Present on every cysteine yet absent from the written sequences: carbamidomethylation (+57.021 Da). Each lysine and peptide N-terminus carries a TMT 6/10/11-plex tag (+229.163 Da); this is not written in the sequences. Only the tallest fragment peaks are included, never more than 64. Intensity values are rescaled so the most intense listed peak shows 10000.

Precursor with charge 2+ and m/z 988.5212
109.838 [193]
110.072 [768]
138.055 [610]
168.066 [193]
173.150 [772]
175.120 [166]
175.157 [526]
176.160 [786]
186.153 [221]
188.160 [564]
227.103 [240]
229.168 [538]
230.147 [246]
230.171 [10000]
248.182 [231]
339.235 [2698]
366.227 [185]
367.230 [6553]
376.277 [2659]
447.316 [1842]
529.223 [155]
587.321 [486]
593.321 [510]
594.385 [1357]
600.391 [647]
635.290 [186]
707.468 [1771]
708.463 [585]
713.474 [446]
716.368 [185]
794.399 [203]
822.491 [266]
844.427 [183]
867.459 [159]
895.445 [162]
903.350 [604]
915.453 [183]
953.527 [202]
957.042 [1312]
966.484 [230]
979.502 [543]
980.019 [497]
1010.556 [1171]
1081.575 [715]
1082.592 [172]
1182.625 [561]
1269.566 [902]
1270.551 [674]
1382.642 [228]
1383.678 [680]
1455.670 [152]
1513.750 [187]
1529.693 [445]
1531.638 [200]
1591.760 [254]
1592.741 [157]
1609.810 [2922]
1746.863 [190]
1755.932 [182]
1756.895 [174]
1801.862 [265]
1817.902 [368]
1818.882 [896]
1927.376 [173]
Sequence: HPESNTAGMDIFAK (confidence 99%)
Modifications: only the fixed ones
Calculated monoisotopic mass: 1975.0239 Da
Share of listed intensity explained: 71%
Cleavages seen: 11 of 13
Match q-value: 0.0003
From protein: Chloride intracellular channel protein 4 (CLIC4, Q9Y696)
Location: 111-124
Taxon: Homo sapiens
Labelled peaks: 110.072 -> H immonium, 227.103 -> internal-PE, 230.171 -> tag ion, 339.235 -> a1, 367.230 -> b1, 376.277 -> y1, 447.316 -> y2, 529.223 -> internal-PESNT, 593.321 -> b3, 594.385 -> y3, 635.290 -> b10^2, 707.468 -> y4, 794.399 -> b5, 822.491 -> y5, 895.445 -> b6, 953.527 -> y6, 966.484 -> b7, 979.502 -> parent-H2O^2, 980.019 -> parent-NH3^2, 1010.556 -> y7, 1081.575 -> y8, 1182.625 -> y9, 1269.566 -> b10, 1382.642 -> b11, 1609.810 -> y13

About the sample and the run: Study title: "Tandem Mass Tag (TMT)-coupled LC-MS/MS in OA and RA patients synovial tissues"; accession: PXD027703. Sample from Homo sapiens. Sample details: run type: fraction series; material: synovial tissue; mixed groups: rheumatoid arthritis pools and osteoarthritis pools; extract: high pH reversed-phase peptide fraction. The peptides result from digestion with trypsin. MS instrument: Q Exactive | fragmentation: HCD.